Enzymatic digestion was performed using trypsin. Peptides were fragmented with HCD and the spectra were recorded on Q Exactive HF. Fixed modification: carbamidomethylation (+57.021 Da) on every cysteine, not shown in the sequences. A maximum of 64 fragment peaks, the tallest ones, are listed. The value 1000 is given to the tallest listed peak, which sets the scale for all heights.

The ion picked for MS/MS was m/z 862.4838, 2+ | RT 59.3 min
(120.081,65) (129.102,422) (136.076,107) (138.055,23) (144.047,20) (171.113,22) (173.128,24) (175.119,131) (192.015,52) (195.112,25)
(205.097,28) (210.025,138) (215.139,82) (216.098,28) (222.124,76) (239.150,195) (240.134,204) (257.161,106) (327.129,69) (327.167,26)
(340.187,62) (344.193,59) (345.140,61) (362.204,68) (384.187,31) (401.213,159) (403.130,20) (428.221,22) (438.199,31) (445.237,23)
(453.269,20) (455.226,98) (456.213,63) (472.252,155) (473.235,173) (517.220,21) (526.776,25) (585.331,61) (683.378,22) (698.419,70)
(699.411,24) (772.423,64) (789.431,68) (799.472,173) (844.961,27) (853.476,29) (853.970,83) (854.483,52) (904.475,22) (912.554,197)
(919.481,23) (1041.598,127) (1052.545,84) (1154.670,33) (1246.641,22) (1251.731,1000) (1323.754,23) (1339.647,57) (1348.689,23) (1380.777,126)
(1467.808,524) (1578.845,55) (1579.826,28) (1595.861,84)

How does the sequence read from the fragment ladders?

The neutral mass is 1722.953 Da for the 2+ precursor at m/z 862.4838.

From a start of water plus a proton (19.018), the y ions read from the C-terminal end:
y1 175.119: +156.101 = R
y3 401.213: +226.094 = a gap that could be E + P
y4 472.252: +71.039 = A
y5 585.331: +113.079 = L/I
y6 698.419: +113.088 = L/I
y7 799.472: +101.053 = T
y8 912.554: +113.082 = L/I
y9 1041.598: +129.044 = E
y10 1154.670: +113.072 = L/I
y11 1251.731: +97.061 = P
y12 1380.777: +129.046 = E
y13 1467.808: +87.031 = S
y14 1595.861: +128.053 = Q
Subtracting the last y ion from MH+: 128.10 = K

b series, N-terminal end first, starting from the mass of a proton (1.007):
b2 257.161: +256.154 = a gap that could be K + Q
b3 344.193: +87.032 = S
b4 473.235: +129.042 = E
b6 683.378: +210.143 = a gap that could be L/I + P
b? 1323.754: +640.376 = an open gap
Remaining mass between the last b ion and MH+ - H2O: 382.20 = an open gap

What the steps support is KQSEPLELTLLA[226.094 Da]R; they leave the rest open. Mass does not tell L from I, so L stands for either.

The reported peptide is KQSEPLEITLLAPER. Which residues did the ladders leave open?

PE weighs 226.095, for the gap of 226.094.
Peptide mass: 1722.952 Da (calculated).

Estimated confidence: 99%
Peak assignments: 175.12 is y1+, 401.21 is y3+, 472.25 is y4+, 585.33 is y5+, 698.42 is y6+, 799.47 is y7+, 912.55 is y8+, 1041.60 is y9+, 1154.67 is y10+, 1251.73 is y11+, 1380.78 is y12+, 1467.81 is y13+, 1595.86 is y14+, 257.16 is b2+, 344.19 is b3+, 473.24 is b4+, 683.38 is b6+, 1323.75 is b12+, 384.19 is y3-NH3+, 1578.85 is y14-NH3+, 789.43 is y14-H2O++, 239.15 is b2-H2O+, 240.13 is b2-NH3+, 327.17 is b3-NH3+, 455.23 is b4-H2O+, 456.21 is b4-NH3+, 853.48 is parent-H2O++, 853.97 is parent-NH3++, 215.14 is internal IT, 216.10 is internal QS, 327.13 is internal QSE-H2O, 340.19 is internal EPL, 345.14 is internal QSE, 453.27 is internal PLEI